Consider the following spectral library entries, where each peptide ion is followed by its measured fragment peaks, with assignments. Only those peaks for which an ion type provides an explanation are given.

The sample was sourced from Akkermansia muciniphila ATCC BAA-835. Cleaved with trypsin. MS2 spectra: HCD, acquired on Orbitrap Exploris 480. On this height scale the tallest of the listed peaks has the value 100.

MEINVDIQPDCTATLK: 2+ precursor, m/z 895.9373
(1530.795,4) y(14)
(1417.702,20) y(13)
(1303.658,22) y(12)
(1204.587,72) y(11)
(1187.562,3) y(11)-NH3
(1186.583,3) y(11)-H2O
(1089.562,27) y(10)
(976.476,29) y(9)
(959.450,29) y(9)-NH3
(958.460,10) y(9)-H2O
(943.458,3) b(8)
(848.418,100) y(8)
(815.403,3) b(7)
(798.375,2) b(7)-NH3
(751.365,4) y(7)
(702.309,17) b(6)
(685.284,6) b(6)-NH3
(684.299,6) b(6)-H2O
(636.338,9) y(6)
(589.227,5) int(PDCTAT)
(587.286,15) b(5)
(570.260,5) b(5)-NH3
(533.329,5) y(5)
(488.219,22) b(4)
(471.188,6) b(4)-NH3
(460.221,2) a(4)
(456.245,6) int(EINV)
(442.230,12) int(INVD)
(432.281,5) y(4)
(374.175,15) b(3)
(361.244,7) y(3)
(357.176,7) int(EIN)
(339.165,3) int(EIN-H2O)
(329.146,9) int(NVD)
(327.204,6) int(INV)
(261.090,62) b(2)
(260.198,3) y(2)
(242.151,2) int(IQ)
(233.095,16) a(2)
(228.134,15) int(IN)
(214.118,6) int(NV)
(186.123,5) int(NV-CO)
(147.113,3) y(1)
(129.102,4) y(1)-H2O
(104.053,5) immonium M
Reliability: 0.99

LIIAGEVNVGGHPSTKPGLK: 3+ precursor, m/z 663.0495
(1291.722,11) y(13)
(1177.669,8) y(12)
(1078.599,37) y(11)
(880.988,71) y(18)++
(872.466,8) y(18)-NH3++
(827.499,49) y(8)
(824.445,78) y(17)++
(815.939,7) y(17)-NH3++
(815.437,6) y(17)-H2O++
(788.926,62) y(16)++
(780.417,12) y(16)-NH3++
(779.917,7) y(16)-H2O++
(760.411,12) y(15)++
(695.894,23) y(14)++
(646.360,24) y(13)++
(539.803,7) y(11)++
(414.273,36) y(4)
(371.194,7) int(IAGE)
(340.259,19) b(3)
(258.109,7) int(AGE)
(227.175,77) b(2)
(214.119,6) int(VN)
(199.180,100) a(2)
(185.128,13) int(IA)
(157.133,11) int(IA-CO)
(147.113,7) y(1)
(130.086,6) y(1)-NH3
(129.102,76) y(1)-H2O
(110.071,17) immonium H
Reliability: 0.99